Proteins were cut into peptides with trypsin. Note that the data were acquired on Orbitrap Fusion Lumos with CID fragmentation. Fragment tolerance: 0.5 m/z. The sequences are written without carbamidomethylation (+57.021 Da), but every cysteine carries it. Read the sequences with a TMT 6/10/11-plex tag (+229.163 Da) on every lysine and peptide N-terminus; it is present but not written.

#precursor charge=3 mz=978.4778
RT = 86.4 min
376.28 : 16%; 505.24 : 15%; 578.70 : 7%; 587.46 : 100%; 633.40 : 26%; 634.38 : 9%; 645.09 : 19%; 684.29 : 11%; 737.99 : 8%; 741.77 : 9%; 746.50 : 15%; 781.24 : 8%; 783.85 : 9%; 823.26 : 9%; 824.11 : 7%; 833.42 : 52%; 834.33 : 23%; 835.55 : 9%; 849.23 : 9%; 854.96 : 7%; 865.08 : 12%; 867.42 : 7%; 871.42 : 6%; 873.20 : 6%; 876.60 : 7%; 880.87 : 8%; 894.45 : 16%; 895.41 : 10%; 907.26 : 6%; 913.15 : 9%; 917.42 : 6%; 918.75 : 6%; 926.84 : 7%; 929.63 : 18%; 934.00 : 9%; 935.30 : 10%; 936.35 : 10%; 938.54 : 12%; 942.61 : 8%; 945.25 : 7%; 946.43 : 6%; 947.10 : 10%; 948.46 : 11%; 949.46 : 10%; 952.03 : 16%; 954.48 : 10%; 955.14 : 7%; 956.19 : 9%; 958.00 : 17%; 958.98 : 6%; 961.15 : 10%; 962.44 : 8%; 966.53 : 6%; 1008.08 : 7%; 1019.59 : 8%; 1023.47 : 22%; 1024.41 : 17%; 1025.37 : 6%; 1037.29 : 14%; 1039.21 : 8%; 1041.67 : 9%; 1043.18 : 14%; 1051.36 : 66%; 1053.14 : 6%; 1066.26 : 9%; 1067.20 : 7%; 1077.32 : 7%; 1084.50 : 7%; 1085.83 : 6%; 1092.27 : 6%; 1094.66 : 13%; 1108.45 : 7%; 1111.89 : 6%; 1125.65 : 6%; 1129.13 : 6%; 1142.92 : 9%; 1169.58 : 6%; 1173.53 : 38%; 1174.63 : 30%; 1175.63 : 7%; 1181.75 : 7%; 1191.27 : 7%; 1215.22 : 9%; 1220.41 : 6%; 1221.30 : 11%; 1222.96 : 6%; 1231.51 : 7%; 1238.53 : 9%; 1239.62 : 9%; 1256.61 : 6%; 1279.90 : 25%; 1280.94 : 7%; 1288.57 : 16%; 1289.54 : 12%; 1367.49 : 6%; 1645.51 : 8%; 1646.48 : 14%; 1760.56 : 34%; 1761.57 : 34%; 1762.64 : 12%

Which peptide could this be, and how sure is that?
FQEFLESQEDYDPGWSLQEK, 99%

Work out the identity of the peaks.
376.28: y(1), 633.40: y(3), 746.50: y(4), 833.42: y(5), 1019.59: y(6), 1173.53: y(8), 587.46: y(8)++, 1288.57: y(9), 645.09: y(9)++, 783.85: y(11)++, 956.19: y(14)++, 781.24: b(4), 894.45: b(5), 1023.47: b(6), 1238.53: b(8), 1367.49: b(9), 741.77: b(10)++, 1645.51: b(11), 823.26: b(11)++, 1760.56: b(12), 880.87: b(12)++, 929.63: b(13)++, 958.00: b(14)++, 1051.36: b(15)++, 1094.66: b(16)++, 1279.90: b(19)++, 947.10: y(14)-H2O++, 505.24: y(2) or b(2), 1215.22: y(18)++ or b(18)++, 834.33: y(5) M+1, 895.41: b(5) M+1, 1024.41: b(6) M+1, 1174.63: y(8) M+1, 1289.54: y(9) M+1, 1761.57: b(12) M+1

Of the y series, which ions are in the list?
y1, y3, y4, y5, y6, y8, y9, y11 and y14.

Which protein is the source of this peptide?
Arf-GAP domain-containing protein (A0A8D1KE26), residues 302 to 321 (other genes whose proteins hold it: 19).

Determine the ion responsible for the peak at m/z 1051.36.
m/z 1051.36 is b(15)++: the first 15 residues (FQEFLESQEDYDPGW), charge 2+.